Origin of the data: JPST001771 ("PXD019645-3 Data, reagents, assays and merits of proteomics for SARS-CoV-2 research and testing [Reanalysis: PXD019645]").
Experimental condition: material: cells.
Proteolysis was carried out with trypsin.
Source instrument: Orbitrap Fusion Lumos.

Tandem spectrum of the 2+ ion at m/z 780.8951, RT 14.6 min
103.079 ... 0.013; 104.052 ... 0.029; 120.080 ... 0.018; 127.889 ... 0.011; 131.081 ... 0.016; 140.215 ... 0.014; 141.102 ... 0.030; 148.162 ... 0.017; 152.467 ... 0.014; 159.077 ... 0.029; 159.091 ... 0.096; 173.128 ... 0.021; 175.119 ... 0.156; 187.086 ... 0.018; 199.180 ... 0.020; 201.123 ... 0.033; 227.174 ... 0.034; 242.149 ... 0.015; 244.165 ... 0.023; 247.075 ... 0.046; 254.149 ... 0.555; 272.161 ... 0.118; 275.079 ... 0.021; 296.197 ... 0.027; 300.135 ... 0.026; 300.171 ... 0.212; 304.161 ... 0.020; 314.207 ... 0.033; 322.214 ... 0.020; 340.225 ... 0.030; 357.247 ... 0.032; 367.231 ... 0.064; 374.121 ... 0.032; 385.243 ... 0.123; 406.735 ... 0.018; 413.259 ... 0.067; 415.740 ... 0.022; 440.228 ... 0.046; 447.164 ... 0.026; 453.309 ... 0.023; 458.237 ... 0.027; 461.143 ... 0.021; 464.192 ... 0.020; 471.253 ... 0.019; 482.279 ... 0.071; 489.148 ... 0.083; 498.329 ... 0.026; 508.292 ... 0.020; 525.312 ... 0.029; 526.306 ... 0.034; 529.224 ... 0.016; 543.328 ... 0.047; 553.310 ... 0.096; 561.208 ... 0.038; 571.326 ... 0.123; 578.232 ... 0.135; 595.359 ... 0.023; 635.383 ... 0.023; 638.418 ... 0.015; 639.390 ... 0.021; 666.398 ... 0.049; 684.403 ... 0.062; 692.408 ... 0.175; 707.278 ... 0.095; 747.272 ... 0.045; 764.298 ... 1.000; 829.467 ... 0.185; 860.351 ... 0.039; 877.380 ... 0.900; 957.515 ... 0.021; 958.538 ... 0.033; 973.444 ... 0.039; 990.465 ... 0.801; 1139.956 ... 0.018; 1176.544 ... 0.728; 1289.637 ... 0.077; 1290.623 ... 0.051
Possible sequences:
  ASILWLIGENC[Carbamidomethyl]ER 99%
Calculated monoisotopic mass: 1559.7766 Da
Error: -0.6 ppm
Explained intensity: 81%
Cleavages seen: 11 of 12
Observed mass: 1559.776 Da
Residues the ladder does not order: A1-S2
Peak annotations: {"y1": 175.119, "y2": 304.161, "y3": 464.192, "y4": 578.232, "y5": 707.278, "y6": 764.298, "y7": 877.380, "y8": 990.465, "y9": 1176.544, "y10": 1289.637, "b2": 159.077, "b3": 272.161, "b4": 385.243, "b5": 571.326, "b6": 684.403, "y3-NH3": 447.164, "y4-NH3": 561.208, "y6-NH3": 747.272, "y7-NH3": 860.351, "y8-NH3": 973.444, "b3-H2O": 254.149, "b4-H2O": 367.231, "b5-H2O": 553.310, "b6-H2O": 666.398, "a2": 131.081, "a3": 244.165, "a4": 357.247, "a5": 543.328, "int SI-CO": 173.128, "int IL-CO": 199.180, "int SI": 201.123, "int IL": 227.174, "int NC[Carbamidomethyl]": 275.079, "int SIL-H2O": 296.197, "int LW": 300.171, "int SIL": 314.207, "int GENC[Carbamidomethyl]": 461.143, "W immonium": 159.091}